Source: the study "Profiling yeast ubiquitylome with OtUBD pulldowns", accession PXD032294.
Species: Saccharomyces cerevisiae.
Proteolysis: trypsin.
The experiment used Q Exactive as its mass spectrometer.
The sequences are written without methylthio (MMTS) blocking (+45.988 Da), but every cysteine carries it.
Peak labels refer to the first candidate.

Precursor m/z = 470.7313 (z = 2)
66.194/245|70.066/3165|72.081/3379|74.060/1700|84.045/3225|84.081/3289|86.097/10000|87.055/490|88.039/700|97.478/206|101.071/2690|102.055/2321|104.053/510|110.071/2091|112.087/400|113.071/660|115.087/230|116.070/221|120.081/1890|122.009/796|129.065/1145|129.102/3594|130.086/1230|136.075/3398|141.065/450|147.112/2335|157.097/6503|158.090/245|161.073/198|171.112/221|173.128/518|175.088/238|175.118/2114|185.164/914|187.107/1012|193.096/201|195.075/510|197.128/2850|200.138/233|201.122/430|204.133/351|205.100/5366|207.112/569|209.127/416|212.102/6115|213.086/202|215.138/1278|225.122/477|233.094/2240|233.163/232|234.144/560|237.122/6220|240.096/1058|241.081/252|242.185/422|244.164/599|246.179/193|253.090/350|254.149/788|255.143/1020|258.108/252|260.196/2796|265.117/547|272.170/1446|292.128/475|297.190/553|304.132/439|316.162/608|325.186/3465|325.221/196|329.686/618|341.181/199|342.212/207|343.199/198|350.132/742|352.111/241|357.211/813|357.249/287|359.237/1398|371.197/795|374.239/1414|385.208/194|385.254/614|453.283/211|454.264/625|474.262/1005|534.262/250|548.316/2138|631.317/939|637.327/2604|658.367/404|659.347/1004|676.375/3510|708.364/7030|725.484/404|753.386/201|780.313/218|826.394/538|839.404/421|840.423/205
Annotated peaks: 74.060 = a1, 86.097 = L/I immonium, 88.039 = D immonium, 104.053 = M immonium, 112.087 = R-NH3 immonium, 136.075 = Y immonium, 158.090 = y1-NH3, 175.118 = y1, 205.100 = a2, 233.094 = b2, 304.132 = b3, 342.212 = y3-NH3, 350.132 = int(AYD), 359.237 = y3, 474.262 = y4, 637.327 = y5, 708.364 = y6, 839.404 = y7
Rank 1: TMAYDLAR
Chance of being right: 0.99
Molecular formula: C40H65N11O13S
Mass error: -0.4 ppm
Explained intensity: 30%
Bond coverage: 6 of 7
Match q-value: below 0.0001
Species: Saccharomyces cerevisiae
Residues whose order the peaks leave open: L6-A7